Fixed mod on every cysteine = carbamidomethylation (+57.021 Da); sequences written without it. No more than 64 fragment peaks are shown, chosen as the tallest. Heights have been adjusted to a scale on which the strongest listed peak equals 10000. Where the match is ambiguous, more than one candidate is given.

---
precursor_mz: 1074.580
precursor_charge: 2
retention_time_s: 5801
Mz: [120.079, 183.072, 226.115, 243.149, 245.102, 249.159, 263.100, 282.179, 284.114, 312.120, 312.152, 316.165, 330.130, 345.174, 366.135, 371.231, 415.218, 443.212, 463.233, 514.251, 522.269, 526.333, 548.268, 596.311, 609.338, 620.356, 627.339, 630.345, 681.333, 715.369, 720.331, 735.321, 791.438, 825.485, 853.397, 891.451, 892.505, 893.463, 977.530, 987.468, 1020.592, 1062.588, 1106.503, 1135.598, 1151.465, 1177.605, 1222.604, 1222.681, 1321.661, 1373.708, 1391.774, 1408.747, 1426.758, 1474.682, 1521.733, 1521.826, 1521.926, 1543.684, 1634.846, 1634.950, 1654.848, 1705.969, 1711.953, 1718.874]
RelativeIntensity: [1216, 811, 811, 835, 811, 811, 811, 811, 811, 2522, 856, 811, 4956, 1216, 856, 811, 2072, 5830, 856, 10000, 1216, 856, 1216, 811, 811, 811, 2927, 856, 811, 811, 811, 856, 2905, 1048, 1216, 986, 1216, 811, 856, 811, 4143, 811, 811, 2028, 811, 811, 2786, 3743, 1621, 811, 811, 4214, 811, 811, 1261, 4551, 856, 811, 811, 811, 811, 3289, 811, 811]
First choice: [Acetyl]-ASEIALLSVSDKTGLVEFAR, 99%
Modifications: acetylation on the N-terminus | Matched intensity: 53% | Bond coverage: 10 of 19 | Observed mass: 2147.145 Da
Identified fragments:
120.079	imm(F)
312.120	b3-18
330.130	b3
371.231	internal-TGLV
415.218	a4
443.212	b4
514.251	b5
522.269	y4
627.339	b6
791.438	y7
892.505	y8
1020.592	y9
1135.598	y10
1408.747	y13
1521.826	y14
1705.969	y16

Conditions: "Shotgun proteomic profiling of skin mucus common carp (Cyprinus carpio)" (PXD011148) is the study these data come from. Sampled organism(s): Cyprinus carpio. Conditions of this sample: material: skin mucus; treatment: Ichthyophthirius multifiliis exposure by cohabitation; time: 1 day post-exposure; group: exposed 1 day. Protein digestion was performed with trypsin. Mass spectrometer: TripleTOF 5600.